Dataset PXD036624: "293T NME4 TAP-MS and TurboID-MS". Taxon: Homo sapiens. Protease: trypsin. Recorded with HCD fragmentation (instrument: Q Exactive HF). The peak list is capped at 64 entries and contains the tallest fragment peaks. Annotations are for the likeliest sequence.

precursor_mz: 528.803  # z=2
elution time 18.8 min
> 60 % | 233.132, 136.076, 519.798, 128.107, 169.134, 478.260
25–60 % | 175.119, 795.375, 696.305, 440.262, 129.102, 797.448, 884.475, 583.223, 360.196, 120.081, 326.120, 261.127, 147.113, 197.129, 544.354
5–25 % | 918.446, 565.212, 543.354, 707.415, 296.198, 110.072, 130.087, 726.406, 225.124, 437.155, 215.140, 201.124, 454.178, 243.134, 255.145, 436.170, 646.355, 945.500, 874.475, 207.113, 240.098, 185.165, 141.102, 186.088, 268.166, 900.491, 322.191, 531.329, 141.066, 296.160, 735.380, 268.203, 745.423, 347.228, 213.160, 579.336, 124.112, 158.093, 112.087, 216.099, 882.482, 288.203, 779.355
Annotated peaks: prec-H2O++ at 519.798, a1+ at 128.107, y1+ at 175.119, y4+ at 440.262, y7-NH3+ at 797.448, y8-NH3+ at 884.475, imm F at 120.081, y6-NH3+ at 726.406, b2-H2O+ at 225.124, a2+ at 215.140, b2+ at 243.134, y2-NH3+ at 255.145, b3-H2O+ at 296.160, y5-NH3+ at 579.336, y1-NH3+ at 158.093, imm R-NH3 at 112.087, b8+ at 882.482
First choice: (+42.01)-LSAFRPAPR (tentative)
Measured neutral mass: 1055.591 Da